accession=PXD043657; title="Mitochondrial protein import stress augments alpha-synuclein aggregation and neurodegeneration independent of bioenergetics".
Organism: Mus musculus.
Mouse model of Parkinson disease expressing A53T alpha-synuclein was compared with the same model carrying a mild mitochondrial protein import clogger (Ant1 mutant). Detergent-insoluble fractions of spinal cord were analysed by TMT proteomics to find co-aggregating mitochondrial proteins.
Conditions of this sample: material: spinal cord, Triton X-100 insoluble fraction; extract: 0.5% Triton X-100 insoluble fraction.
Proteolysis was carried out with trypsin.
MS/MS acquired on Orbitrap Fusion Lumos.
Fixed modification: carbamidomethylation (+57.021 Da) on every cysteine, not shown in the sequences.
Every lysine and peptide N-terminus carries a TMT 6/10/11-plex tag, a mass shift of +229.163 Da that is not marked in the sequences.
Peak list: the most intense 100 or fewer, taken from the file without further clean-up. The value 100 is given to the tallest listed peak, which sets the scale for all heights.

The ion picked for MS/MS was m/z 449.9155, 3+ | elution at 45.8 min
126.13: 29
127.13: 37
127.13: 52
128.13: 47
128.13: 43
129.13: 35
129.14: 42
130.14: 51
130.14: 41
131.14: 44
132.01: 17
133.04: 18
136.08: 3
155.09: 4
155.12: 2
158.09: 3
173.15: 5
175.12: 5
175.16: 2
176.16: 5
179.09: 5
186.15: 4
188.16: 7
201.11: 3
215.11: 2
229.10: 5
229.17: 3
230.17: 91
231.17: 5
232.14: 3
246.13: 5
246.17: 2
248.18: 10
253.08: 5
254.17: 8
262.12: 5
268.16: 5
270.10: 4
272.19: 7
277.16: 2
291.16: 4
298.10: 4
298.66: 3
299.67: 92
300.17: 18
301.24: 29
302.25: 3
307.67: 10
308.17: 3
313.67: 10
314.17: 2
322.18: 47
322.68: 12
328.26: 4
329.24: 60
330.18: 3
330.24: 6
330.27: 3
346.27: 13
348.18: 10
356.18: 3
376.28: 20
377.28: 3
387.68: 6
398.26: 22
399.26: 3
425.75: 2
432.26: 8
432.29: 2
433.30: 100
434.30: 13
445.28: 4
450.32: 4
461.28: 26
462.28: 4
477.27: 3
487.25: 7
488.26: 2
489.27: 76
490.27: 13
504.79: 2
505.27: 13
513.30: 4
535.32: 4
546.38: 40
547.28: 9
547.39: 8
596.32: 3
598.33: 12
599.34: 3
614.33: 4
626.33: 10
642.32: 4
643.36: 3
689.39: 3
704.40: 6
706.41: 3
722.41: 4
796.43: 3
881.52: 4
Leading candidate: VCH[Oxidation]CLGK
Confidence: 0.90
Runners-up: n/a
Modifications: oxidation on H3
Monoisotopic mass: 1346.7205 Da
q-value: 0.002
Protein's organism: Mus musculus
Residues the ladder does not order: none
Explained peaks: 126.13 is tag reporter, 127.13 is tag reporter, 127.13 is tag reporter, 128.13 is tag reporter, 128.13 is tag reporter, 129.13 is tag reporter, 129.14 is tag reporter, 130.14 is tag reporter, 130.14 is tag reporter, 131.14 is tag reporter, 133.04 is Imm-C(cam), 230.17 is cleaved tag, 231.17 is cleaved tag 13C, 301.24 is a1, 302.25 is a1 13C, 329.24 is b1, 330.24 is b1 13C, 376.28 is y1, 377.28 is y1 13C, 433.30 is y2, 434.30 is y2 13C, 461.28 is a2, 462.28 is a2 13C, 489.27 is b2, 490.27 is b2 13C, 546.38 is y3, 547.39 is y3 13C, 614.33 is a3, 642.32 is b3, 689.39 is y4-NH3, 706.41 is y4